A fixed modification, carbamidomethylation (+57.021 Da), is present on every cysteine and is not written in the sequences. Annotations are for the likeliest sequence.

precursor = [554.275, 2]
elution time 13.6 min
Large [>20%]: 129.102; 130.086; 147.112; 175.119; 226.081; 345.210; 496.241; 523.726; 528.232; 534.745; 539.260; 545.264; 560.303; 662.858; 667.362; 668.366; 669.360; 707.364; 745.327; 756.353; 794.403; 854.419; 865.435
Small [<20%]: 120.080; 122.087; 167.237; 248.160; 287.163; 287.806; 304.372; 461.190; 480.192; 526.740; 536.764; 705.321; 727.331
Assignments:
147.11	y1 +K
248.16	y2 +T
345.21	y3 +P
560.30	y5 +SQ
707.36	y6 +F
794.40	y7 +S
865.44	y8 +A
129.10	y1-H2O
130.09	y1-NH3
226.08	b2-NH3
745.33	b7-H2O
545.26	precursor-H2O++
120.08	immonium F
Potential peptides:
1. QNASFSQPTK 99%
Modifications: none | Formula: C47H74N14O17 | Matched intensity: 53% | Species: Caenorhabditis elegans | Precursor neutral mass: 1106.535 Da

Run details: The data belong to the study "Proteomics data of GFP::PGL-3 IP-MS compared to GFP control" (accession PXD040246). Sample origin: Caenorhabditis elegans. Recorded for this sample: material: embryos; treatment: heat stress (26 °C); extract: GFP-Trap immunoprecipitation. The digest was prepared with trypsin. The fragmentation method was HCD, and the measurements were made on Orbitrap Exploris 480.